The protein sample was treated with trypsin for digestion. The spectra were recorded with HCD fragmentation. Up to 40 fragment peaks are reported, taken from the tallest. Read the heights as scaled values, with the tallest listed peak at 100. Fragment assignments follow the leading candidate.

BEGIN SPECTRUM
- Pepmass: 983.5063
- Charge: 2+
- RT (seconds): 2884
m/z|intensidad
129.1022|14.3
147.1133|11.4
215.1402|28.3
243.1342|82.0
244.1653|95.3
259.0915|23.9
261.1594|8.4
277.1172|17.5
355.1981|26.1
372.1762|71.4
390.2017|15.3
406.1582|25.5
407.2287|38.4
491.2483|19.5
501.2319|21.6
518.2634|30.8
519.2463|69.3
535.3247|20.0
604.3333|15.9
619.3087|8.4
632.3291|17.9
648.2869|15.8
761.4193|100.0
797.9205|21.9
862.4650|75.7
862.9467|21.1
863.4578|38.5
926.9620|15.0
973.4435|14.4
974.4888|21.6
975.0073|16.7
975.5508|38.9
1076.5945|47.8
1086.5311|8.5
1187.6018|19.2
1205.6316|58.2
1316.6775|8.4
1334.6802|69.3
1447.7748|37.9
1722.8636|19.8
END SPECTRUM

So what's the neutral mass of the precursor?
Neutral mass: 1964.998 Da; formula: (m/z − 1.00728) × 2.

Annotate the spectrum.
147.11: y1+ +K, 244.17: y2+ +P, 407.23: y3+ +Y, 535.32: y4+ +K, 761.42: y6+ +PE, 862.47: y7+ +T, 975.55: y8+ +L, 1076.59: y9+ +T, 1205.63: y10+ +E, 1334.68: y11+ +E, 1447.77: y12+ +L, 797.92: y13++ +F, 926.96: y15++ +EE, 243.13: b2+ +IE, 372.18: b3+ +E, 519.25: b4+ +F, 632.33: b5+ +L, 1722.86: b14+, 129.10: y1-H2O+, 390.20: y3-NH3+, 1316.68: y11-H2O+, 501.23: b4-H2O+, 973.44: b8-H2O+, 1086.53: b9-H2O+, 215.14: a2+, 491.25: a4+, 604.33: a5+, 974.49: precursor-H2O++, 259.09: internal EE, 261.16: internal FL, 277.12: internal EF, 355.20: internal PEK, 406.16: internal EEF, 518.26: internal PEKY

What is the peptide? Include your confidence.
IEEFLEETLTPEKYPK 0.99